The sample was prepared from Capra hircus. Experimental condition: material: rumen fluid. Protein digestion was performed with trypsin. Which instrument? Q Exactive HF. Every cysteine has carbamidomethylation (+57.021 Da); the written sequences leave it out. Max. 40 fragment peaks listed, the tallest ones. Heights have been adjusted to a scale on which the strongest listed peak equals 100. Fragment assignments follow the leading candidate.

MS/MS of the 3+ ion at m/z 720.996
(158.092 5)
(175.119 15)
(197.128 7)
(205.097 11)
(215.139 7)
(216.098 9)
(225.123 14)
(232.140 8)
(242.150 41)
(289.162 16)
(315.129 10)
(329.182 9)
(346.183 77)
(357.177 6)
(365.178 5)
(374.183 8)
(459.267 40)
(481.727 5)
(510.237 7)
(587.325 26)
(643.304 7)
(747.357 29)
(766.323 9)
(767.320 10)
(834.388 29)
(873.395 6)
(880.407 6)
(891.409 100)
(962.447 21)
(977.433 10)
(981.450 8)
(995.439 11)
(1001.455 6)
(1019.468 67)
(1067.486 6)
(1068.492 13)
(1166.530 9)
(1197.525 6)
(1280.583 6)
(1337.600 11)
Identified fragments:
158.092: y1-NH3
175.119: y1
205.097: int(GF)
216.098: int(QS)
225.123: b2-NH3
232.140: y2
242.150: b2
289.162: y3
329.182: b3
346.183: y4
374.183: y7++
459.267: y5
481.727: y10++
510.237: y11++
587.325: y6
643.304: b7-H2O
747.357: y7
834.388: y8
873.395: y19++
891.409: y9
962.447: y10
977.433: b11-H2O
995.439: b11
1001.455: y11-H2O
1019.468: y11
1166.530: y12
1280.583: y14
1337.600: y15
Suggested sequence: LQSSSASYGGGFGAGSCQLGGGR
Match confidence: almost certain, 99%
Competing matches: n/a
Modifications: only the fixed ones
Calculated monoisotopic mass: 2159.9654 Da
Share of listed intensity explained: 87%
Bond coverage: 17 of 22
From protein: IF rod domain-containing protein (LOC102179515, A0A452FBC7)
Protein positions: 5-27
Organism: Capra hircus